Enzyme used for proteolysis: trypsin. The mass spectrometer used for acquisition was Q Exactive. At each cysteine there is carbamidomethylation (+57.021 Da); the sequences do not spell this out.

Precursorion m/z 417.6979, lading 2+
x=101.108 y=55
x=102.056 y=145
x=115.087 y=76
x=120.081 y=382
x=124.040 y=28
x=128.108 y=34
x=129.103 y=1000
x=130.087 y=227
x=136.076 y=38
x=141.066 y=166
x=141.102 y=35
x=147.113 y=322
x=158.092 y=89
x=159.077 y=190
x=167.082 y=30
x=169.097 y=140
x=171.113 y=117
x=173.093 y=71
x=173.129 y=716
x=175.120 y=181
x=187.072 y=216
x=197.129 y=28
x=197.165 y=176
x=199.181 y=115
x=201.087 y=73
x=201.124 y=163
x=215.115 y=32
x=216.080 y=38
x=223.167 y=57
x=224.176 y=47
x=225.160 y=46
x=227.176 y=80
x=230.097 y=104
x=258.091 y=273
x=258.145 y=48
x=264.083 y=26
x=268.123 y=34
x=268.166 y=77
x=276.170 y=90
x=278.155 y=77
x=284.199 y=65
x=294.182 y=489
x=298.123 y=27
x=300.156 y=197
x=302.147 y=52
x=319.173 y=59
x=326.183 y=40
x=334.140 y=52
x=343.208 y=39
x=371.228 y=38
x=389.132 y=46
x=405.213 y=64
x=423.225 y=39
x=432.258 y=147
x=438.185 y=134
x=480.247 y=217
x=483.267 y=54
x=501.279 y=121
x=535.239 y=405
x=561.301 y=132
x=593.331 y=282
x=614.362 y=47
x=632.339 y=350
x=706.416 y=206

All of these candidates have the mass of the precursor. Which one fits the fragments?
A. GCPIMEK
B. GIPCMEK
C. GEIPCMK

Option: C; peptide: GEIPCMK.

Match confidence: very high, 98%
Fragment matches: {"147.11": "y1", "278.16": "y2", "438.19": "y3", "535.24": "y4", "268.12": "y4^2+", "187.07": "b2", "300.16": "b3", "129.10": "y1-H2O", "130.09": "y1-NH3", "159.08": "a2", "101.11": "Imm-K", "102.06": "Imm-E"}
Probable co-eluting peptide: KLLGEFK, 2+, precursor 417.76. Ions: y2 294.18, y3 423.23, y4 480.25, y5 593.33, y6 706.42